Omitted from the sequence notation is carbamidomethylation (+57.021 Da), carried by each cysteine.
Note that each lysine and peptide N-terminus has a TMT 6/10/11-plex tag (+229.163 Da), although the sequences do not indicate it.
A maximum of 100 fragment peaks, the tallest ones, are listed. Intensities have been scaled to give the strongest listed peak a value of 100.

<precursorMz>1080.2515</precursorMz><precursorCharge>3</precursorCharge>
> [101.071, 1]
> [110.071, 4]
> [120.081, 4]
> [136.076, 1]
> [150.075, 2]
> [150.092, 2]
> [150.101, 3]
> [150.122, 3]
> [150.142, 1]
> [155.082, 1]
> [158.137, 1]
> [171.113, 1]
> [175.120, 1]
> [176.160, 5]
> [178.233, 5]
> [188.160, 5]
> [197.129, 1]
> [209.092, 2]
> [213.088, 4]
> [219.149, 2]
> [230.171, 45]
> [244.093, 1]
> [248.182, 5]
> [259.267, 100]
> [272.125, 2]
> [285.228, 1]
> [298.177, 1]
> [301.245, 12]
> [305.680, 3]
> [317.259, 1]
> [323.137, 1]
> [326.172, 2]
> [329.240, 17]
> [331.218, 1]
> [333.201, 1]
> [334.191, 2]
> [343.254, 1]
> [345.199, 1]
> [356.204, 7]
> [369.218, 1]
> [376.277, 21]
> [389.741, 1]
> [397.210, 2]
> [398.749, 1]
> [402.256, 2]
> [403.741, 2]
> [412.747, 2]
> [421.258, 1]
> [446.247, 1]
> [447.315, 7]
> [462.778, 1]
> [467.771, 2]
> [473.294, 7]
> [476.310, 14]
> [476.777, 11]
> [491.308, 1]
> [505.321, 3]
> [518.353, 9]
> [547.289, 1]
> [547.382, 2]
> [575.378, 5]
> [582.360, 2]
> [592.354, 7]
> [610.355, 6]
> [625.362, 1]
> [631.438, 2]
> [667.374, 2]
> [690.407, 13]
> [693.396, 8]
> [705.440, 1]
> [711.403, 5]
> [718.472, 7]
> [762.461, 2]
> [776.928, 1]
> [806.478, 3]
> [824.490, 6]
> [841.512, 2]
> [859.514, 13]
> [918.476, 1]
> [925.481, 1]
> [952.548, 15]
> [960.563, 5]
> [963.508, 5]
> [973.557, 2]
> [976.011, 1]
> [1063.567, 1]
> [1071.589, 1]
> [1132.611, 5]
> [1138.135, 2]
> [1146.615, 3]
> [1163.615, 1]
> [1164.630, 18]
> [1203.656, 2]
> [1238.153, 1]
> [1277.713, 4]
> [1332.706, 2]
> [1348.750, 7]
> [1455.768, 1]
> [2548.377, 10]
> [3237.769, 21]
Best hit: TAAHTIQPDIAFGVDVGIAGDTPGISEK, secure
Formula: C138[13C]8H234N34[15N]2O46; Calculated monoisotopic mass: 3237.7287 Da; Precursor mass error: +1.2 ppm; Share of listed intensity explained: 43%; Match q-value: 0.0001; Source protein: Putative aminopeptidase YsdC (ysdC, P94521); Position in protein: 223-250; Taxon: Bacillus subtilis; Measured neutral mass: 3237.733 Da; Residues whose order the peaks leave open: P8-D9, F12-G13, V14-I18, G20-D21
Fragment assignments: y1 376.28, y2 505.32, y3 592.35, y4 705.44, y5 762.46, y6 859.51, y7 960.56, y9 1132.61, y10 1203.66, b1 331.22, b2 402.26, b3 473.29, b4 610.36, b4++ 305.68, b5 711.40, b5++ 356.20, b6 824.49, b6++ 412.75, b7 952.55, b7++ 476.78, b9 1164.63, b10 1277.71, b11 1348.75, b13++ 776.93, y6-H2O++ 421.26, b5-H2O 693.40, b6-H2O 806.48, b6-H2O++ 403.74, b7-H2O++ 467.77, b9-H2O 1146.62, a4 582.36, internal AGD 244.09, internal GVD 272.13, internal PDI 326.17, internal TPGI 369.22, internal PDIA 397.21, Imm-Q 101.07, Imm-H 110.07, Imm-F 120.08, cleaved tag 230.17

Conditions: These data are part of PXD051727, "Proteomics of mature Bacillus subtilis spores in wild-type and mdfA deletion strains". Species: Bacillus subtilis PY79. Recorded for this sample: strain: PY79; material: mature spores; extract: high pH reversed-phase peptide fraction; fraction: 4. Proteins were subjected to digestion with trypsin. The measurements were made on Orbitrap Fusion.